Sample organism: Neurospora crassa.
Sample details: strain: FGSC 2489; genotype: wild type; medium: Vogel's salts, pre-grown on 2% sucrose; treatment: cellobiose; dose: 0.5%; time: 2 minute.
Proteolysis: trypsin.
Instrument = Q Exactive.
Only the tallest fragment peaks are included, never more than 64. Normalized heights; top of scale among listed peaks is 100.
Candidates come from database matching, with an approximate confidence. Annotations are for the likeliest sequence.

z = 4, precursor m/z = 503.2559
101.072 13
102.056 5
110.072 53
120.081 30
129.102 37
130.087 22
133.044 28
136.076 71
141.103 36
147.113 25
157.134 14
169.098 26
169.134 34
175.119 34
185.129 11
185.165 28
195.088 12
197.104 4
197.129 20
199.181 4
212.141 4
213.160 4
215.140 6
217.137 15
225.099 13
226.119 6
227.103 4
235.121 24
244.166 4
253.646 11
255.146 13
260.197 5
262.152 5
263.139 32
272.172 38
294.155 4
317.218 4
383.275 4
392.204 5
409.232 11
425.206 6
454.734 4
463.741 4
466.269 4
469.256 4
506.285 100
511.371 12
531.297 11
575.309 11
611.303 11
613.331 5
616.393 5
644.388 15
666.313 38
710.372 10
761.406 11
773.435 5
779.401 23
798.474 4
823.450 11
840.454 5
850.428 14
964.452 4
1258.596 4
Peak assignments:
mz,ion
110.072,imm H
120.081,imm F
133.044,imm C(cam)
136.076,imm Y
141.103,a2
157.134,int(AL-CO)
169.098,b2
169.134,int(PV-CO)
175.119,y1
185.129,int(AL)
185.165,int(VI-CO)
197.104,int(SH-CO)
197.129,int(PV)
213.160,int(VI)
225.099,int(SH)
235.121,int(PH)
253.646,y4++
255.146,y2-NH3
272.172,y2
392.204,y3-NH3
409.232,y3
454.734,b9-H2O++
463.741,b9++
506.285,y4
666.313,y5
779.401,y6
850.428,y7
1258.596,y11
Interpretation: APVIFSHSSAYALC[Carbamidomethyl]PHPR (99%)
Mods: carbamidomethylation on C14; Monoisotopic mass: 2008.9942 Da; Share of listed intensity explained: 67%; Bonds covered: 10 of 17; Residues whose order the peaks leave open: A1-P2, V3-H7, A10-Y11